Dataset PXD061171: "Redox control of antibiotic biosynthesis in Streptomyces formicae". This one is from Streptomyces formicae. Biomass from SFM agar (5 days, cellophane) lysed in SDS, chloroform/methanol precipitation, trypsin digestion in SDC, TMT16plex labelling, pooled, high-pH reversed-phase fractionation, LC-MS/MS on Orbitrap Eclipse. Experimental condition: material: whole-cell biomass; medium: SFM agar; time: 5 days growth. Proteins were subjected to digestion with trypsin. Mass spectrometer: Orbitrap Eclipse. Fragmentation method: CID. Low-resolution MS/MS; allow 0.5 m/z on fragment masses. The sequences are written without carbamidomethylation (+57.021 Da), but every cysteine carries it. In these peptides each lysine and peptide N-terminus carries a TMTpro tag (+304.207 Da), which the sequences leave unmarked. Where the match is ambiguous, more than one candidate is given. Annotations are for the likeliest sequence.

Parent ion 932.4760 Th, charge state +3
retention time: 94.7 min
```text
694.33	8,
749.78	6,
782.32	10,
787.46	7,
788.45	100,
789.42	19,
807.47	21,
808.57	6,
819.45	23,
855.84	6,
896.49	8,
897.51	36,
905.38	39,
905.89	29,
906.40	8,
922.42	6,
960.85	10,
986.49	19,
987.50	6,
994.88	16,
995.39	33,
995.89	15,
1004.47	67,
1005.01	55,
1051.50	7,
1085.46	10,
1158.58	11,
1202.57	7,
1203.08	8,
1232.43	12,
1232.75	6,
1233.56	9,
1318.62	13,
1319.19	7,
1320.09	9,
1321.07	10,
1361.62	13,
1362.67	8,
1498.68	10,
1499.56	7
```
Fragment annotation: 694.33 is y6, 807.47 is y7 +I, 922.42 is y8 +D, 1085.46 is y9 +Y, 1232.75 is y10 +F, 1361.62 is y11 +E, 1498.68 is y12 +H, 749.78 is y12^2, 905.38 is y15^2 +PLT, 1004.47 is y17^2 +PT, 1203.08 is y21^2, 788.45 is b5, 986.49 is b7 +PT, 782.32 is b12^2, 855.84 is b13^2 +F, 995.39 is b15^2 +YD, 1051.50 is b16^2 +I, 896.49 is y15-H2O^2, 808.57 is y7 M+1, 987.50 is b7 M+1, 1362.67 is y11 M+1, 1499.56 is y12 M+1
Sequence: SPLADPTPLTHEFYDIGEAVYR (fairly high, 90%)
PTMs: only the fixed ones | Monoisotopic mass: 2794.4139 Da | Intensity explained: 58% | Cleavages seen: 10 of 21 | Organism: Streptomyces formicae